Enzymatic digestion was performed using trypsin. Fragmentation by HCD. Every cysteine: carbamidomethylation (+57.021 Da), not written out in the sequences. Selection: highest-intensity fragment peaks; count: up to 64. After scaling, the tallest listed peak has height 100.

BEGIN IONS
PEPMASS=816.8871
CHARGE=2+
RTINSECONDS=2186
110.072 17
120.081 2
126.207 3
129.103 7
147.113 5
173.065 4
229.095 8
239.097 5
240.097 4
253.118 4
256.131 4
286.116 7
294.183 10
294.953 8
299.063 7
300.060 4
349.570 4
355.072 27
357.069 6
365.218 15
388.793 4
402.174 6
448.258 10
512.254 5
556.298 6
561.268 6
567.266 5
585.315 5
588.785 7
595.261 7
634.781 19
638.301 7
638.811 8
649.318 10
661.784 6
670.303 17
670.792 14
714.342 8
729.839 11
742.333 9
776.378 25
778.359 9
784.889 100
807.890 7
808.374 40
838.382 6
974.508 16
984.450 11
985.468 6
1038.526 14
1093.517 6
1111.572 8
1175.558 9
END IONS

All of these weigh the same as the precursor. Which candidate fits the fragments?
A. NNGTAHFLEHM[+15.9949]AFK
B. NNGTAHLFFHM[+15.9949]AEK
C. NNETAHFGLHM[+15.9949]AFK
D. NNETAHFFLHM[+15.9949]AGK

Choose A, NNGTAHFLEHM[+15.9949]AFK. Looking at matched b and y ions, we get 16 for A, 7 for B, 10 for C and 2 for D.

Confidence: 99%
Peaks accounted for: [(110.072, "imm H"), (120.081, "imm F"), (129.103, "y(1)-18"), (147.113, "y(1)"), (229.095, "b(2)"), (286.116, "b(3)"), (294.183, "y(2)"), (365.218, "y(3)"), (448.258, "y(4)-64"), (512.254, "y(4)"), (561.268, "b(10)^2"), (567.266, "a(6)"), (585.315, "y(5)-64"), (595.261, "b(6)"), (634.781, "b(11)^2"), (649.318, "y(5)"), (661.784, "b(12)-17^2"), (670.303, "b(12)^2"), (742.333, "b(7)"), (778.359, "y(6)"), (784.889, "p-64^2"), (807.890, "p-18^2"), (808.374, "p-17^2"), (838.382, "b(8)-17"), (984.450, "b(9)"), (1038.526, "y(8)"), (1111.572, "y(9)-64"), (1175.558, "y(9)")]